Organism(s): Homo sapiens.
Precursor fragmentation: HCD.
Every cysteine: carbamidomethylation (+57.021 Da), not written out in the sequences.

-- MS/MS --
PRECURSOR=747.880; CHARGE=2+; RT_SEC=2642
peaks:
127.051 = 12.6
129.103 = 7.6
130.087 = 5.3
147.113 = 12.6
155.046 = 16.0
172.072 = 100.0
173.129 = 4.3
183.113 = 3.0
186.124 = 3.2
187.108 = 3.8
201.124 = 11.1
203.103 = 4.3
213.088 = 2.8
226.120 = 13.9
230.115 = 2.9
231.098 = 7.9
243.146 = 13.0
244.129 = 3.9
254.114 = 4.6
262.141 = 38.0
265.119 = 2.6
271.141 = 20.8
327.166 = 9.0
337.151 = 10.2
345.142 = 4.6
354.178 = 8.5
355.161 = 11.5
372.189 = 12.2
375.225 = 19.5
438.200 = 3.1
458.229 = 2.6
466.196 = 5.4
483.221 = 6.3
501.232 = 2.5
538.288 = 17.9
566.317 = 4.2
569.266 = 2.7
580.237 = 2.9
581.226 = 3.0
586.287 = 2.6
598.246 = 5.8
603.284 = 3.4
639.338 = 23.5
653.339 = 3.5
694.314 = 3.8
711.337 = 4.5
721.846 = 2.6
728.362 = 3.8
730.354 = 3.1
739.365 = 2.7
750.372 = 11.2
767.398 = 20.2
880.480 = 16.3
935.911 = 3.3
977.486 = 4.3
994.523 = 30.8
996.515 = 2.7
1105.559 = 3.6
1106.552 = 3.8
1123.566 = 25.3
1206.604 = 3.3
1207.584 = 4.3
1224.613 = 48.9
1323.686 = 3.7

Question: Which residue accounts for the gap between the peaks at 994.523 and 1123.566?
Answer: With a residue mass of 129.043, glutamate (E) matches the gap of 129.043.

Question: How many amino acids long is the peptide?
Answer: Residue count: 13.

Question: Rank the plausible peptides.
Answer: GNVTENLQTYIDK [confident, 99%]

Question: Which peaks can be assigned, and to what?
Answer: y1-H2O = 129.103; y1-NH3 = 130.087; y1 = 147.113; b2-NH3 = 155.046; b2 = 172.072; internal VT-CO = 173.129; internal VT-H2O = 183.113; internal VT = 201.124; internal TE-CO = 203.103; internal TE-H2O = 213.088; internal QT = 230.115; internal TE = 231.098; a3 = 243.146; y2-H2O = 244.129; b3-NH3 = 254.114; y2 = 262.141; internal TY = 265.119; b3 = 271.141; internal TEN = 345.142; b4-H2O = 354.178; b4-NH3 = 355.161; b4 = 372.189; y3 = 375.225; internal TENL = 458.229; b5-H2O = 483.221; b5 = 501.232; y4 = 538.288; b6-NH3 = 598.246; y5 = 639.338; y11-H2O²⁺ = 653.339; b7-NH3 = 711.337; b7 = 728.362; prec-NH3²⁺ = 739.365; y6-NH3 = 750.372; y6 = 767.398; y7 = 880.480; y8 = 994.523; y9-H2O = 1105.559; y9 = 1123.566; y10-H2O = 1206.604; y10-NH3 = 1207.584; y10 = 1224.613; y11 = 1323.686

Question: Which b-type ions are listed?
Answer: b2, b3, b4, b5 and b7.

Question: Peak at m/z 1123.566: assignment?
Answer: m/z 1123.566: y9, the last 9 residues (ENLQTYIDK), charge 1+.